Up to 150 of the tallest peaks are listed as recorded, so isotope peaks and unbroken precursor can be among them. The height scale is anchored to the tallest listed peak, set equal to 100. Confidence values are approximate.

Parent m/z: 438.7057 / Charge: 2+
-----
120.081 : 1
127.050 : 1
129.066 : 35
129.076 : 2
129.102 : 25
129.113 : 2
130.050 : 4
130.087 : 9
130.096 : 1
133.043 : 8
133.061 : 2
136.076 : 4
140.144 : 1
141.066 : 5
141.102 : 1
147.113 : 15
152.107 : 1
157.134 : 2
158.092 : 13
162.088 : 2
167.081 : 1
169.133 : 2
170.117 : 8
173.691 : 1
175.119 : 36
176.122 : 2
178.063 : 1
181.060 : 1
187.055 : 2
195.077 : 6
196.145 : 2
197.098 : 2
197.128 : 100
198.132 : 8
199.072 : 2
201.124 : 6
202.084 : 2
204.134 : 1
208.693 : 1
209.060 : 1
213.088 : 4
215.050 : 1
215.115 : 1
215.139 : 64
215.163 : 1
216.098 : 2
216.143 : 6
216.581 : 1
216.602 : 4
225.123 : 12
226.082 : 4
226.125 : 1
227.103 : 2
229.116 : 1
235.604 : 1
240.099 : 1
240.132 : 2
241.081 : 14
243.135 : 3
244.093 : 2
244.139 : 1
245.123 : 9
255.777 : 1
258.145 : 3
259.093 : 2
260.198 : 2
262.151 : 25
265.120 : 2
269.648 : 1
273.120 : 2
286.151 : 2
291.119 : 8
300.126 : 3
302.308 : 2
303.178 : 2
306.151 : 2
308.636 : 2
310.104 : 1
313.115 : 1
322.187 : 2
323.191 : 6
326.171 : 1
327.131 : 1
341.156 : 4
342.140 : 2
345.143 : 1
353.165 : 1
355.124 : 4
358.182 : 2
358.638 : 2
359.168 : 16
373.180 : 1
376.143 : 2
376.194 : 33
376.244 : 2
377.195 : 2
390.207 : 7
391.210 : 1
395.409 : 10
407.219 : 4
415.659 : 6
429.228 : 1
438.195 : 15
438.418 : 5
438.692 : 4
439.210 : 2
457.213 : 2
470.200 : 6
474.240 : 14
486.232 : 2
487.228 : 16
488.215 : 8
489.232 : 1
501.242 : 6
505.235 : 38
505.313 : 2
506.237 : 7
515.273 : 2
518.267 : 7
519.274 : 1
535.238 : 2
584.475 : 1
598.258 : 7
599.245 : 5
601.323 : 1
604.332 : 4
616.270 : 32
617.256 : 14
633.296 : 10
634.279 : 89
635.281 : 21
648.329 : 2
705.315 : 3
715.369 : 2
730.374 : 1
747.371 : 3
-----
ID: EIEENSR
Estimated confidence: 0.99
Other possibilities: none
Mods: none | Theoretical neutral mass: 875.3985 Da | Intensity explained: 50% | From protein: Pyridoxal-dependent decarboxylase domain-containing protein 1 (Pdxdc1, Q99K01) | Location: 598-604 | Species: Mus musculus | Precursor neutral mass: 875.397 Da
Marked peaks: 634.279: y5+ | 215.139: a2+ | 505.235: y4+ | 175.119: y1+ | 376.194: y3+ | 616.270: y5-H2O+ | 262.151: y2+ | 635.281: y5+ isotope | 487.228: y4-H2O+ | 359.168: y3-NH3+ | 617.256: y5-NH3+ | 241.081: internal-EE-H2O | 158.092: y1-NH3+ | 225.123: b2-H2O+ | 245.123: y2-NH3+ | 488.215: y4-NH3+ | 506.237: y4+ isotope | 216.143: a2+ isotope | 226.082: internal-EN-H2O | 243.135: b2+ | 747.371: y6+ | 176.122: y1+ isotope | 358.182: y3-H2O+ | 216.098: internal-EN-CO | 202.084: internal-NS | 259.093: internal-EE | 308.636: y5-H2O++ | 129.113: immonium R | 244.093: internal-EN | 377.195: y3+ isotope | 244.139: y2-H2O+ | 226.125: b2-H2O+ isotope

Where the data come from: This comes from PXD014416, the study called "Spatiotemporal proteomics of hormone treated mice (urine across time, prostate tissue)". Source species: Mus musculus. Recorded for this sample: material: prostate; treatment: untreated; time: 8 weeks. The proteins had been digested by trypsin. Acquisition: HCD on Q Exactive.